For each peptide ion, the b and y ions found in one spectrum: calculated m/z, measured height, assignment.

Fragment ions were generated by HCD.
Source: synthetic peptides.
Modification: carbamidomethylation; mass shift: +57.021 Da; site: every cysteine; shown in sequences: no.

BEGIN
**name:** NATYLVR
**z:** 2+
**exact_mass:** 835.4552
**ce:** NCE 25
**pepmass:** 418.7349
# m/z	norm. int.	annotation
175.119	8	y1
186.087	27	b2
274.187	11	y2
275.671	4	y4 2+
287.135	5	b3
326.195	3	y5 2+
387.271	26	y3
550.335	54	y4
651.382	100	y5
722.420	13	y6
END

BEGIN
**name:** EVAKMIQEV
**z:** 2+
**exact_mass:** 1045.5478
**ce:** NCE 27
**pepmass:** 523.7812
# m/z	norm. int.	annotation
118.086	40	y1
229.118	100	b2
247.129	19	y2
300.155	2	b3
375.187	13	y3
400.720	3	b7 2+
428.250	3	b4
465.242	3	b8 2+
488.271	3	y4
559.291	6	b5
619.312	3	y5
672.375	14	b6
747.407	11	y6
800.433	24	b7
818.444	47	y7
917.512	2	y8
929.476	15	b8
END

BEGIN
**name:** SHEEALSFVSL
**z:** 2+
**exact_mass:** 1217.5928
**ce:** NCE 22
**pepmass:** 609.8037
# m/z	norm. int.	annotation
132.102	8	y1
219.134	100	y2
225.098	2	b2
318.202	11	y3
451.206	15	b8 2+
465.271	4	y4
483.183	1	b4
500.740	39	b9 2+
544.256	39	b10 2+
552.303	4	y5
554.221	4	b5
667.305	17	b6
754.337	16	b7
901.405	45	b8
1000.473	89	b9
1087.505	7	b10
END

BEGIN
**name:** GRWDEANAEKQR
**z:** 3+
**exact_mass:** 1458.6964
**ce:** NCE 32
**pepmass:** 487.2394
# m/z	norm. int.	annotation
175.119	27	y1
214.130	8	b2
216.140	6	y3 2+
280.661	4	y4 2+
303.178	38	y2
316.180	21	y5 2+
322.643	6	b5 2+
358.162	5	b6 2+
373.201	10	y6 2+
400.209	7	b3
408.720	8	y7 2+
415.183	4	b7 2+
431.272	71	y3
450.702	5	b8 2+
473.241	2	y8 2+
515.236	65	b4
530.755	2	y9 2+
560.315	68	y4
623.794	4	y10 2+
631.352	64	y5
643.300	4	b11 2+
644.279	100	b5
715.316	64	b6
745.395	37	y6
816.432	5	y7
829.359	47	b7
900.396	10	b8
1029.438	6	b9
END

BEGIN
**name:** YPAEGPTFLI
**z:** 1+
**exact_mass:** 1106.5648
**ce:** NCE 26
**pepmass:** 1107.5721
# m/z	norm. int.	annotation
261.123	5	b2
461.203	12	b4
518.225	7	b5
590.355	22	y5
647.376	27	y6
716.325	14	b7
776.419	11	y7
847.456	5	y8
863.393	64	b8
944.509	18	y9
976.477	100	b9
END

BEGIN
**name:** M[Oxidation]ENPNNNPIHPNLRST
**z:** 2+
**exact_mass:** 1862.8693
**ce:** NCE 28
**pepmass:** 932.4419
# m/z	norm. int.	annotation
277.085	10	b2
363.199	3	y3
391.128	12	b3
476.283	2	y4
590.326	3	y5
602.224	1	b5
687.378	100	y6
716.267	4	b6
737.381	31	y13 2+
794.403	15	y14 2+
824.437	35	y7
829.397	3	b14 2+
830.310	9	b7
858.924	2	y15 2+
872.913	2	b15 2+
937.521	2	y8
1034.574	31	y9
1040.447	5	b9
1148.617	8	y10
1177.505	24	b10
1262.660	4	y11
1376.703	2	y12
1473.756	10	y13
1587.799	1	y14
END

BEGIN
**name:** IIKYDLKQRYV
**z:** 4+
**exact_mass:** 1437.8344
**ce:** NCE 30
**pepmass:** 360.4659
# m/z	norm. int.	annotation
118.086	5	y1
281.150	7	y2
347.206	21	y5 2+
403.748	63	y6 2+
404.896	4	y9 3+
437.251	16	y3
442.591	10	y10 3+
461.261	13	y7 2+
542.793	76	y8 2+
565.309	92	y4
606.840	100	y9 2+
693.404	39	y5
806.488	21	y6
921.515	27	y7
1084.579	18	y8
END

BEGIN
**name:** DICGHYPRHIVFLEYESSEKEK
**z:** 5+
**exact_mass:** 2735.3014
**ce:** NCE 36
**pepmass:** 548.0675
# m/z	norm. int.	annotation
147.113	44	y1
229.118	23	b2
276.155	14	y2
310.666	7	y5 2+
354.182	21	y6 2+
379.507	2	b9 3+
389.149	4	b3
404.250	28	y3
418.703	7	y7 2+
450.224	4	b11 3+
499.247	2	b12 3+
500.235	39	y8 2+
533.293	14	y4
536.942	2	b13 3+
564.756	18	y9 2+
568.756	100	b9 2+
583.229	7	b5
620.325	42	y5
621.298	23	y10 2+
625.298	60	b10 2+
634.310	56	b15 3+
674.833	53	b11 2+
694.833	12	y11 2+
707.357	74	y6
746.293	7	b6
748.367	37	b12 2+
804.909	7	b13 2+
836.400	35	y7
869.438	12	y14 2+
999.447	26	b8
1128.505	12	y9
1136.505	5	b9
1241.590	2	y10
END

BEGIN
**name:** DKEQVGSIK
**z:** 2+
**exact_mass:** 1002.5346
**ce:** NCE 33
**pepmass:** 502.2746
# m/z	norm. int.	annotation
147.113	47	y1
244.129	30	b2
260.197	11	y2
347.229	5	y3
373.172	17	b3
404.250	30	y4
444.761	43	y8 2+
503.319	19	y5
631.377	28	y6
760.420	100	y7
857.436	6	b8
END

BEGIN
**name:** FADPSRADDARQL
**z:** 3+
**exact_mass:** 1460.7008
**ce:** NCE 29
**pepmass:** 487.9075
# m/z	norm. int.	annotation
219.113	13	b2
334.140	6	b3
487.299	13	y4
516.265	2	y9 2+
564.791	100	y10 2+
602.326	2	y5
622.305	58	y11 2+
657.823	41	y12 2+
END

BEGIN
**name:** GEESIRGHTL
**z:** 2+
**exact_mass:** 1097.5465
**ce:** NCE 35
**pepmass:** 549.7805
# m/z	norm. int.	annotation
132.102	12	y1
187.071	100	b2
233.150	52	y2
316.114	14	b3
370.208	8	y3
392.227	9	y7 2+
403.146	6	b4
433.709	52	b8 2+
456.749	15	y8 2+
484.233	64	b9 2+
521.270	11	y9 2+
583.331	24	y5
672.331	21	b6
696.415	21	y6
729.353	24	b7
783.447	83	y7
866.411	77	b8
912.490	85	y8
END